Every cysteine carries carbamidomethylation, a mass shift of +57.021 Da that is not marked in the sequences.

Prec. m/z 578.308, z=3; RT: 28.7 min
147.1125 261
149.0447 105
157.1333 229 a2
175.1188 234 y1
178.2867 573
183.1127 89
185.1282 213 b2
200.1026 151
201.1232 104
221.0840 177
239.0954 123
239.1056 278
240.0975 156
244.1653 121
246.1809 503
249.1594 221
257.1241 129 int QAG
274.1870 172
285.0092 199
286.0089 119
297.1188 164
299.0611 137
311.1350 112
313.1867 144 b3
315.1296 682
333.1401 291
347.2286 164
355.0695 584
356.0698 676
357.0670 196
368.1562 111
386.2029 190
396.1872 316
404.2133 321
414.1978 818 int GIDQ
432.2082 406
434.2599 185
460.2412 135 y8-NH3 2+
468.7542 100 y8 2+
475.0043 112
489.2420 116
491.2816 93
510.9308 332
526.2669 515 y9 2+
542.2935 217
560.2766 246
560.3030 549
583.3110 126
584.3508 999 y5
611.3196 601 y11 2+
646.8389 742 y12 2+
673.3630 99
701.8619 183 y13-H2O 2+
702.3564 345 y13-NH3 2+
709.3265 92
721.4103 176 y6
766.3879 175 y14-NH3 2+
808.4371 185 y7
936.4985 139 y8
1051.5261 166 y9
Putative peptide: LAQQAGIDQSHPALQR
Conf.: secure, 99%
Chemical formula: C73H121N25O24 | Monoisotopic mass: 1731.9016 Da | Precursor neutral mass: 1731.902 Da

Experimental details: Species of origin: Escherichia coli. The sample: run type: fraction series; strain: K12; material: affinity pull-down eluate from cell lysate; genotype: SPA-tagged nusG; treatment: anti-FLAG pull-down, bait NusG; extract: sulfo-SDA crosslinked tryptic peptides, peptide size exclusion fraction; fraction: SEC fraction 10. Digestion protease: trypsin. Instrument = Orbitrap Fusion Lumos.